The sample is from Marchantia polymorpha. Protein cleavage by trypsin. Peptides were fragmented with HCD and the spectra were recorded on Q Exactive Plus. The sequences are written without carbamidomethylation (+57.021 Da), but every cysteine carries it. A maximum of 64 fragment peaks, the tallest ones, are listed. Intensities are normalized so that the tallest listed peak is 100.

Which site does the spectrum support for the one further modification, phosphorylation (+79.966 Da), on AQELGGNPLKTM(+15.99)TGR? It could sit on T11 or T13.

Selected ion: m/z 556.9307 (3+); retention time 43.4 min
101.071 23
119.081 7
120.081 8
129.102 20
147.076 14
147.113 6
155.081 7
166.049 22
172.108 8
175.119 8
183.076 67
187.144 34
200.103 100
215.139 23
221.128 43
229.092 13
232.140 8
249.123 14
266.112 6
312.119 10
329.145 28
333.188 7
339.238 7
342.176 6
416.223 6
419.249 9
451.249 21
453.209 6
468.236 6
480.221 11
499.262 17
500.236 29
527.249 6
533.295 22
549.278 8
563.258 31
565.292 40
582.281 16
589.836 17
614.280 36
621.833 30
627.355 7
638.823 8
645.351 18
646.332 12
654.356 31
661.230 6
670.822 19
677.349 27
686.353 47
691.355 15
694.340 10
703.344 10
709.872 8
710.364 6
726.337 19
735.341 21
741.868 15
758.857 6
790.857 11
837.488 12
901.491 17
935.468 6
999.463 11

y3 at 333.188 and y4 at 480.221: consistent with T11, not with T13. The modification resides on T11; written in full, AQELGGNPLKT(+79.97)M(+15.99)TGR.

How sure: confident
Identified fragments:
imm. Q 101.071
a2 172.108
y1 175.119
b2-NH3 183.076
b2 200.103
GGN internal 229.092
y2 232.140
b3-NH3 312.119
b3 329.145
y3 333.188
PLK internal 339.238
LGGN internal 342.176
y4-CH4SO 416.223
y8-H3PO4²⁺ 451.249
y8-CH4SO²⁺ 468.236
y4 480.221
y8²⁺ 500.236
y5-H3PO4 563.258
y11-H3PO4²⁺ 565.292
y11-CH4SO²⁺ 582.281
y11²⁺ 614.280
y12-H3PO4²⁺ 621.833
y12-CH4SO²⁺ 638.823
y5 661.230
y12²⁺ 670.822
y13-H3PO4²⁺ 686.353
y6-H3PO4 691.355
y13-CH4SO²⁺ 703.344
y13-H2O²⁺ 726.337
y13²⁺ 735.341
y14-NH3²⁺ 790.857
y8-H3PO4 901.491
y8-CH4SO 935.468
y8 999.463